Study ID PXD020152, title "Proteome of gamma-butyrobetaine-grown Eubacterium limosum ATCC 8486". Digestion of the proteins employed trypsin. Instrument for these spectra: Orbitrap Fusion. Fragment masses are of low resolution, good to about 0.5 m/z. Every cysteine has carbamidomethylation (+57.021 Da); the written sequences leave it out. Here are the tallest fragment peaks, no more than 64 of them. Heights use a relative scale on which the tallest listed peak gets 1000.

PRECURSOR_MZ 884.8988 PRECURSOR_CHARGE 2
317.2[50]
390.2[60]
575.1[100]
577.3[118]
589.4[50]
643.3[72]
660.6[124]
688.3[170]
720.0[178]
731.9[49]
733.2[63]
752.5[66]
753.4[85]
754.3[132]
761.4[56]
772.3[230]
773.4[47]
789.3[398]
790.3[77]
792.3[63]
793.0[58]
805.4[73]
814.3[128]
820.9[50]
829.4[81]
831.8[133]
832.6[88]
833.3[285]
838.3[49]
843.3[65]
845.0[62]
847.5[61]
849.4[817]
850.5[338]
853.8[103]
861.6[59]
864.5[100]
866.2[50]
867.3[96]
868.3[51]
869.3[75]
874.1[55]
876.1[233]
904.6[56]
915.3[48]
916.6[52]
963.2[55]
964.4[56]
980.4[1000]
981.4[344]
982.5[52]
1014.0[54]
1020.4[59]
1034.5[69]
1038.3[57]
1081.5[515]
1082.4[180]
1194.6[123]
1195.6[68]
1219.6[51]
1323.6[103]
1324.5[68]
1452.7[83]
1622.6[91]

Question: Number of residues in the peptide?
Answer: Its length is 15 residues.

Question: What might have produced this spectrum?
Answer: NAMEELTPMYQEANK
Posterior probability: 99%

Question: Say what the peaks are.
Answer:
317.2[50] [b3]
390.2[60] [none]
575.1[100] [b5]
577.3[118] [none]
589.4[50] [y5]
643.3[72] [none]
660.6[124] [none]
688.3[170] [b6]
720.0[178] [none]
731.9[49] [none]
733.2[63] [none]
752.5[66] [y6]
753.4[85] [none]
754.3[132] [none]
761.4[56] [a7]
772.3[230] [b7-NH3]
773.4[47] [b7-NH3 13C]
789.3[398] [b7]
790.3[77] [b7 13C]
792.3[63] [y13²⁺]
793.0[58] [none]
805.4[73] [none]
814.3[128] [none]
820.9[50] [none]
829.4[81] [none]
831.8[133] [none]
832.6[88] [none]
833.3[285] [none]
838.3[49] [none]
843.3[65] [none]
845.0[62] [none]
847.5[61] [none]
849.4[817] [none]
850.5[338] [none]
853.8[103] [none]
861.6[59] [none]
864.5[100] [none]
866.2[50] [none]
867.3[96] [none]
868.3[51] [none]
869.3[75] [b8-NH3]
874.1[55] [none]
876.1[233] [parent-H2O²⁺]
904.6[56] [none]
915.3[48] [none]
916.6[52] [none]
963.2[55] [none]
964.4[56] [none]
980.4[1000] [y8]
981.4[344] [y8 13C]
982.5[52] [none]
1014.0[54] [none]
1020.4[59] [none]
1034.5[69] [none]
1038.3[57] [none]
1081.5[515] [y9]
1082.4[180] [y9 13C]
1194.6[123] [y10]
1195.6[68] [y10 13C]
1219.6[51] [none]
1323.6[103] [y11]
1324.5[68] [y11 13C]
1452.7[83] [y12]
1622.6[91] [b14]

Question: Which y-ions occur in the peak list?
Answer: y5, y6, y8, y9, y10, y11, y12 and y13.

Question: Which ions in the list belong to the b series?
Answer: b3, b5, b6, b7 and b14.

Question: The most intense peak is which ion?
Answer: What appears at m/z 980.4 is y8, namely the last 8 residues (PMYQEANK), charge 1+.